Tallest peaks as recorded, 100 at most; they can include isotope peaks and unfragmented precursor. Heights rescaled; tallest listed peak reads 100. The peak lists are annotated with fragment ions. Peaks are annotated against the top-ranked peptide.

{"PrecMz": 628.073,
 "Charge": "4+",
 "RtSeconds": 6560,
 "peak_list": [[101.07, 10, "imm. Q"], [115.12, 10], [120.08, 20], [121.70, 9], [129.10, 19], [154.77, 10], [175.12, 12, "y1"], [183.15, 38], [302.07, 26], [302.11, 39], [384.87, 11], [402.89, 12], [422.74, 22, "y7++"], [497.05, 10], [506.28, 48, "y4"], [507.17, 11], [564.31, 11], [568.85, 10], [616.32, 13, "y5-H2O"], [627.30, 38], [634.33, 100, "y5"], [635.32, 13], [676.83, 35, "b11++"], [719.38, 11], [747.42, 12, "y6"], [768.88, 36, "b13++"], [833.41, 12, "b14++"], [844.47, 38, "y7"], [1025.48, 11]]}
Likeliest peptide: LKDDLDHTWEVLAEPIQTVMR
Assignment confidence: high
Modified residues: none; Calculated monoisotopic mass: 2508.2683 Da; Explained intensity: 52%; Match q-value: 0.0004; Precursor neutral mass: 2508.263 Da

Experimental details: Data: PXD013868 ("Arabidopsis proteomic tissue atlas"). Sample from Arabidopsis thaliana. Experimental condition: strain: Columbia-0; genotype: wild type. The peptides come from proteins digested with trypsin. Mass spectrometer Q Exactive HF, fragmentation HCD.